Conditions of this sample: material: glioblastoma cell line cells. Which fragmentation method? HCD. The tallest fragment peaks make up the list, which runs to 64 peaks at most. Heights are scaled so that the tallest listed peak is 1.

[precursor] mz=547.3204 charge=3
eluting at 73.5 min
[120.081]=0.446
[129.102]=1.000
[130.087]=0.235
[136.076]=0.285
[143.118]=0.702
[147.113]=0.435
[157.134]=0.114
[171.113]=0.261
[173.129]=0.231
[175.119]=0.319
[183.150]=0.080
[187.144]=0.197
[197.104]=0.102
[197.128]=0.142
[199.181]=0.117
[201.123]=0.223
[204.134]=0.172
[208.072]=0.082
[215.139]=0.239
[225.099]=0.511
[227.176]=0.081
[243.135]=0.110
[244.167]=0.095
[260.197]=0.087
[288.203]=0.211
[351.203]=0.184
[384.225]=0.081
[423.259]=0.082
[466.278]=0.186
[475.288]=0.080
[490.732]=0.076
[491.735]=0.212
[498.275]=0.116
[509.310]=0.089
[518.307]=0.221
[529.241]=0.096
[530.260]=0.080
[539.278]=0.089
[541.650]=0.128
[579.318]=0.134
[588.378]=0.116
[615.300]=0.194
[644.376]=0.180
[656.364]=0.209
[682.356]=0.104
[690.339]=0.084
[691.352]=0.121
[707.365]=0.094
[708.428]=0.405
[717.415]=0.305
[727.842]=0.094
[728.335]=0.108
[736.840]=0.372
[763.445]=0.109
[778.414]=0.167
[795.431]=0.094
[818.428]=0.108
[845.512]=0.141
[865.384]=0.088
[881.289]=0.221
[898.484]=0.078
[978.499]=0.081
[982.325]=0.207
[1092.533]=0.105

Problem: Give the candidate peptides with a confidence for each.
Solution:
- SHKLESIKEITNLK - secure, 99%

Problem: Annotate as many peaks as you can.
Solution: 147.113 [y1 +K], 260.197 [y2 +L], 475.288 [y4 +TN], 588.378 [y5 +I], 717.415 [y6 +E], 845.512 [y7 +K], 423.259 [y7++], 644.376 [y11++], 708.428 [y12++ +K], 518.307 [y13+++ +H], 225.099 [b2 +SH], 466.278 [b4 +KL], 682.356 [b6 +ES], 795.431 [b7 +I], 129.102 [y1-H2O], 130.087 [y1-NH3], 778.414 [b7-NH3], 197.104 [a2]
Probably co-isolated: AVDQHNAEAQDIFGK (3+), giving 171.113 [b2], 204.134 [y2], 351.203 [y3], 579.318 [y5], 865.384 [b8], 1092.533 [y10]